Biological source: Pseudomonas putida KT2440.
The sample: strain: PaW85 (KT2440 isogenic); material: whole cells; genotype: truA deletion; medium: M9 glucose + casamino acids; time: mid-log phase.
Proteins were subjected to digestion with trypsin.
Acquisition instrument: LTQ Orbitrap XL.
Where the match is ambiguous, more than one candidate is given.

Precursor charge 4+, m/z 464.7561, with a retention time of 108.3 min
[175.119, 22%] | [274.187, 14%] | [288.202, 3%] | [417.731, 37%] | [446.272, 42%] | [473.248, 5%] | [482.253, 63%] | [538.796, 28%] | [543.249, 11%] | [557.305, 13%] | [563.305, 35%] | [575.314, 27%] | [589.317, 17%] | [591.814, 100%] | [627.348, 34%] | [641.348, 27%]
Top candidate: VRDGDIVRVDGVEGTLR
P(correct): 99%
Modified residues: none
Molecular formula: C77H134N26O27
Explained intensity: 60%
Backbone bonds with an ion: 8 of 16
From protein: Phosphogluconate dehydratase (edd, Q88P43)
Protein's organism: Pseudomonas putida
Observed mass: 1854.995 Da
Order taken from the database: V1-D5, I6-R8, V9-D10, G14-T15
Fragment annotation:
[175.119, 22%] y1 | [274.187, 14%] unknown | [288.202, 3%] y2 | [417.731, 37%] unknown | [446.272, 42%] y4 | [473.248, 5%] y9(2+) | [482.253, 63%] unknown | [538.796, 28%] unknown | [543.249, 11%] b5 | [557.305, 13%] y5-H2O | [563.305, 35%] b10(2+) | [575.314, 27%] y5 | [589.317, 17%] unknown | [591.814, 100%] b11(2+) | [627.348, 34%] unknown | [641.348, 27%] b12(2+)